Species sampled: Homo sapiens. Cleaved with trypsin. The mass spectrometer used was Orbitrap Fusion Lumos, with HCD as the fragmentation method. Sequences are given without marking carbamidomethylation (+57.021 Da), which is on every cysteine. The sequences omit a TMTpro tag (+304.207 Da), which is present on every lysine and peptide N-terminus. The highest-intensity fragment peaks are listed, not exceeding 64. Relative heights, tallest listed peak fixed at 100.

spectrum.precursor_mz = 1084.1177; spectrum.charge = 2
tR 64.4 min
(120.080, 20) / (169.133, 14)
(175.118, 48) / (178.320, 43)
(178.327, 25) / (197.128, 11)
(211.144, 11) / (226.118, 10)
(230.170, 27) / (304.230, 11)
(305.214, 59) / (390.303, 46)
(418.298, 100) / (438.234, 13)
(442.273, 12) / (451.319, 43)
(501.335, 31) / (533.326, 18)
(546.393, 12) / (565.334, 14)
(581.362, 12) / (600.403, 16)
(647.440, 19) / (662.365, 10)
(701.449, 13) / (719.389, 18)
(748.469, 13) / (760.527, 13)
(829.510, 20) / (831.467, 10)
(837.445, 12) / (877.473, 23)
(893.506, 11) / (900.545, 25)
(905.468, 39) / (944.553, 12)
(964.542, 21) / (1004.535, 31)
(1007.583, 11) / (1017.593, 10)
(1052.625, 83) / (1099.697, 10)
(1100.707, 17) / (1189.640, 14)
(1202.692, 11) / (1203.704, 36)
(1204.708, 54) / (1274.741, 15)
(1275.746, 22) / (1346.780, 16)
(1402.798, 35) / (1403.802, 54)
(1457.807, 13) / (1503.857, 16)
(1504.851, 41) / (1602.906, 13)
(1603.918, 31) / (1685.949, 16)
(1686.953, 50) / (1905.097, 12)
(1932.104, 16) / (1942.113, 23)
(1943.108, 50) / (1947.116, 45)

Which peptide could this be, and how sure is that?
LM[Oxidation]VTGAAPVSATVLTFLR [high, 90%]

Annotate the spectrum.
175.118 y1 +R | 748.469 y6 | 1007.583 y9 +SAT | 1203.704 y11 +PV | 1274.741 y12 +A | 1402.798 y14 +GA | 1503.857 y15 +T | 1602.906 y16 +V | 418.298 b1 +L | 565.334 b2 +M[Oxidation] | 893.506 b6 | 964.542 b7 +A | 1685.949 y17-CH4SO | 501.335 b2-CH4SO | 600.403 b3-CH4SO | 701.449 b4-CH4SO | 829.510 b6-CH4SO | 900.545 b7-CH4SO | 390.303 a1 | 120.080 immonium F | 305.214 intact tag | 1275.746 y12 iso1 | 1403.802 y14 iso1

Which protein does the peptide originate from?
Long-chain-fatty-acid--CoA ligase 1 (ACSL1, P33121), residues 430 to 447.

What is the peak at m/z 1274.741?
At m/z 1274.741 the ion is y12, which denotes the last 12 residues (APVSATVLTFLR), charge 1+.

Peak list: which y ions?
y1, y6, y9, y11, y12, y14, y15 and y16.